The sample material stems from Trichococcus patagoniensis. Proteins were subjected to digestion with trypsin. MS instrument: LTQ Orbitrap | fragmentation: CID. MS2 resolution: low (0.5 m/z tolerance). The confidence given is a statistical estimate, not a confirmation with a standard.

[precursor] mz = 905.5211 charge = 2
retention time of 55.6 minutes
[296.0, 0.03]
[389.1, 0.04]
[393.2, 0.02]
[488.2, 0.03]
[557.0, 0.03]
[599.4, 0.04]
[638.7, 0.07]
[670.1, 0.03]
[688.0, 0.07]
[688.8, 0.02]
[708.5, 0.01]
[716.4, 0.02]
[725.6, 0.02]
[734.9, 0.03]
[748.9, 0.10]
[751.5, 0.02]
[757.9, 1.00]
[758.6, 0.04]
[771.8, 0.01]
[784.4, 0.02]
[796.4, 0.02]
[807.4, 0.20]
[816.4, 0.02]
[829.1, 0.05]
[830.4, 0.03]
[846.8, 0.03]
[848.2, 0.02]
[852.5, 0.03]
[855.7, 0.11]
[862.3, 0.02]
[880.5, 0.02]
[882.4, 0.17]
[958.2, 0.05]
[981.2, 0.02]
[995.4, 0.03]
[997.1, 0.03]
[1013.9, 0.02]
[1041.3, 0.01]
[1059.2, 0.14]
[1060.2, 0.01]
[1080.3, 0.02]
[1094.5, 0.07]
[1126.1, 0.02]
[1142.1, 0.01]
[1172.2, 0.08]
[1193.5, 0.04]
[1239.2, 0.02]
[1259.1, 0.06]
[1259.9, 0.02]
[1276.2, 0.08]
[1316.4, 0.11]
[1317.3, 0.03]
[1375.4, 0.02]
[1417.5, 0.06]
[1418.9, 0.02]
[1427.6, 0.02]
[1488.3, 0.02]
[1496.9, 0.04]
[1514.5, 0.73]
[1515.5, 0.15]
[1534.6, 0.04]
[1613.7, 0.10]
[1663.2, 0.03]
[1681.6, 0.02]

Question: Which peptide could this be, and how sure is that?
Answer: VPVPTGSLTELVT[+27.9949]VLEK
Estimated confidence: fairly high

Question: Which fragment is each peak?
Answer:
- 296.0: b3
- 389.1: y3
- 393.2: b4
- 488.2: y4
- 748.9: y14-H2O++
- 757.9: y14++
- 807.4: y15++
- 829.1: y7
- 846.8: y16-H2O++
- 855.7: y16++
- 958.2: y8
- 981.2: b10
- 1041.3: y9-H2O
- 1059.2: y9
- 1060.2: y9 iso1
- 1094.5: b11
- 1172.2: y10
- 1193.5: b12
- 1316.4: y12
- 1317.3: y12 iso1
- 1417.5: y13
- 1514.5: y14
- 1515.5: y14 iso1
- 1534.6: b15
- 1613.7: y15

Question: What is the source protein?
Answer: Glyceraldehyde-3-phosphate dehydrogenase (C8U37_105161, A0A2T5IN64), residues 235 to 251.

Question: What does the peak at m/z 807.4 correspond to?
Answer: That's y15++ at m/z 807.4, in other words the last 15 residues (VPTGSLTELVTVLEK), charge 2+.

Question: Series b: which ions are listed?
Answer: b3, b4, b10, b11, b12 and b15.